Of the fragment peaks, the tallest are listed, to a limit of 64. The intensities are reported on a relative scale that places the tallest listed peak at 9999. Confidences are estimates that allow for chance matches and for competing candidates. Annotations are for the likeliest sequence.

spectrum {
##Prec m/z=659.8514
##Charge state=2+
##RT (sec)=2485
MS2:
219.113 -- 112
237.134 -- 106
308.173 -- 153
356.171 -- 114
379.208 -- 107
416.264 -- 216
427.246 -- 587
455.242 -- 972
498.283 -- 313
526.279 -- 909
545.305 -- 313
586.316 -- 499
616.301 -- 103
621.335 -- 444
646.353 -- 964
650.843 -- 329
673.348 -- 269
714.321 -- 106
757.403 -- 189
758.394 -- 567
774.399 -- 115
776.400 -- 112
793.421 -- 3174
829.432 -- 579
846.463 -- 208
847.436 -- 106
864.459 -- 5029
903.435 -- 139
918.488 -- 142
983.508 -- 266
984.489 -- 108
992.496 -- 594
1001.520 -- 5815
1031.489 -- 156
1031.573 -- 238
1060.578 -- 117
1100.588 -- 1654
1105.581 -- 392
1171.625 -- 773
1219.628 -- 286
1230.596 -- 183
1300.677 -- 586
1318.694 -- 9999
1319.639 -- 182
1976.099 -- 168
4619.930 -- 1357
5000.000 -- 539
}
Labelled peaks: {"y3 +QIR": 416.26, "y4 +E": 545.31, "y5 +T": 646.35, "y6 +F": 793.42, "y7 +A": 864.46, "y8 +H": 1001.52, "y9 +V": 1100.59, "y10 +A": 1171.63, "y10^2+": 586.32, "b2 +FA": 219.11, "b4 +VH": 455.24, "b5 +A": 526.28, "b6 +F": 673.35, "b7 +T": 774.40, "b8 +E": 903.44, "b9 +Q": 1031.49, "y6-NH3": 776.40, "y7-NH3": 847.44, "y8-H2O": 983.51, "y8-NH3": 984.49, "a4": 427.25, "a5": 498.28, "precursor-H2O^2+": 650.84, "precursor": 1318.69, "VH internal": 237.13, "AVH internal": 308.17, "HAF internal": 356.17, "AVHA internal": 379.21}
Proposed sequence: FAVHAFTEQIR, confident, 99%
Error: +4.0 ppm
Share of listed intensity explained: 83%
Bonds covered: 9 of 10
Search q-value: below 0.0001
Measured neutral mass: 1317.688 Da
Order taken from the database: I10-R11

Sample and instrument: Species of origin: Adineta vaga. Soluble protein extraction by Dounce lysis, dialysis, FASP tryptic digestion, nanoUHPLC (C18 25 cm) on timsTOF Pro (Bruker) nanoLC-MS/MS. Proteolytic enzyme: trypsin. Note that the instrument was timsTOF Pro.